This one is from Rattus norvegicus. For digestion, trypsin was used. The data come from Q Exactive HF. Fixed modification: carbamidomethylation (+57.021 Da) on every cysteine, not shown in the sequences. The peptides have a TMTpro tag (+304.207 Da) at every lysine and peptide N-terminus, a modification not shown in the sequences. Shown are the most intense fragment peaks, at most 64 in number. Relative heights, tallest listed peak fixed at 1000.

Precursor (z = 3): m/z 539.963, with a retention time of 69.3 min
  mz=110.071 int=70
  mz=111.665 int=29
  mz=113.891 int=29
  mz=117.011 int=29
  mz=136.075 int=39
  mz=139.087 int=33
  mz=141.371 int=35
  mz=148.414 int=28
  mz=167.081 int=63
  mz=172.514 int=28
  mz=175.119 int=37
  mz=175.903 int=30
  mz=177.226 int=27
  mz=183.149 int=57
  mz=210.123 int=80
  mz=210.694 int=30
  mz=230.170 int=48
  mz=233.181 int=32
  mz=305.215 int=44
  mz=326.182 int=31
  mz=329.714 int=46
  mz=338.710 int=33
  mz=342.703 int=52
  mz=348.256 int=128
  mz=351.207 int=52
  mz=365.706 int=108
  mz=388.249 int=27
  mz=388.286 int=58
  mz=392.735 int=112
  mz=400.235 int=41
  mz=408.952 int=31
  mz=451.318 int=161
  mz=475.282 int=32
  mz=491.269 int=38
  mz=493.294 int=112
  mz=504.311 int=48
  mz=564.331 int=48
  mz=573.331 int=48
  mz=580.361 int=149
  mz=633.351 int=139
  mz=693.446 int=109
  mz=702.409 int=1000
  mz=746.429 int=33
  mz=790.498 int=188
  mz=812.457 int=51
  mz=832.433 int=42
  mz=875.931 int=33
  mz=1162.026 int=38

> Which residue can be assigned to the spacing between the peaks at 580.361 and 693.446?
The residue mass of leucine or isoleucine (L/I) is 113.084, which matches the gap of 113.085.

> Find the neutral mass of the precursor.
The calculation (m/z − 1.00728) × 3 returns 1616.867 Da.

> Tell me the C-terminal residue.
Lysine, i.e. K.

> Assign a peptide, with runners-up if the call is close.
TSAS[Phospho]PPLEK [0.99]

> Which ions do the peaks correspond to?
ion	m/z
cleaved tag	305.215
y3-NH3(2+)	338.710
y1	451.318
b2-H2O	475.282
b2	493.294
b3	564.331
y2	580.361
b4-H3PO4	633.351
y3	693.446
y4	790.498

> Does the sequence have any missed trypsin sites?
None were missed.

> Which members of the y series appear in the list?
y1, y2, y3 and y4.